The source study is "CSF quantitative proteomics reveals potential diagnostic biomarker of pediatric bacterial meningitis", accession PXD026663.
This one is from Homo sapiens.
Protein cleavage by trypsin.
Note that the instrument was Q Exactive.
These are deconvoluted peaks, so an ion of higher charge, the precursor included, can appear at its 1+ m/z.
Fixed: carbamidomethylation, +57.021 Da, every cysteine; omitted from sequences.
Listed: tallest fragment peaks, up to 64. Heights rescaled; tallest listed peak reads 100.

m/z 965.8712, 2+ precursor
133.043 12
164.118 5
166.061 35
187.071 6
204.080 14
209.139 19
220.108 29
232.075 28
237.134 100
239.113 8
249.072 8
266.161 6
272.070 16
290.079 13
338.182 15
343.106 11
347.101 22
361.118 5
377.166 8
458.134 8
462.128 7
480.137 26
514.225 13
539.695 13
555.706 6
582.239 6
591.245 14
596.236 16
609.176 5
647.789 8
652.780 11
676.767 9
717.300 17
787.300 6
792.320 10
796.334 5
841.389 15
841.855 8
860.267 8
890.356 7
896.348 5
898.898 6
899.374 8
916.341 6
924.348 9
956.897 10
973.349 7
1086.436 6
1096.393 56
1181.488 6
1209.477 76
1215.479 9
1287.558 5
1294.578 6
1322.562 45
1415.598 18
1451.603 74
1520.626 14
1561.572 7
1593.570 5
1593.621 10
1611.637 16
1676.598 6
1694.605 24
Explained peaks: 133.04 immonium C(cam), 187.07 int AD, 204.08 int CA-CO, 209.14 a2, 232.08 int CA, 237.13 b2, 239.11 int HT, 249.07 y2, 272.07 int EC-H2O, 290.08 int EC, 338.18 b3, 343.11 int ECA-H2O, 347.10 int CAD, 361.12 int ECA, 462.13 y4-H2O, 480.14 y4, 539.70 b9-H2O²⁺, 596.24 b10-H2O²⁺, 609.18 y5, 652.78 b11-H2O²⁺, 717.30 b12-H2O²⁺, 890.36 b15-H2O²⁺, 896.35 a7, 916.34 y15²⁺, 924.35 b7, 1096.39 b9, 1181.49 a10, 1209.48 b10, 1322.56 b11, 1451.60 b12, 1593.57 y13, 1593.62 b13-H2O, 1611.64 b13, 1676.60 y14-H2O, 1694.61 y14
Candidate: VHTECCHGDLLECADD (very high, 99%)
Molecular formula: C75H115N23O31S3
Calculated monoisotopic mass: 1929.7291 Da
Precursor mass error: -0.7 ppm
Backbone bonds with an ion: 10 of 15
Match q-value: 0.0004
Source protein: Albumin (ALB, P02768)
Residues: 265-280
Observed mass: 1929.728 Da
Cleavage: one end was not made by the enzyme
Order not fixed by the main ion series: E4-H7, G8-D9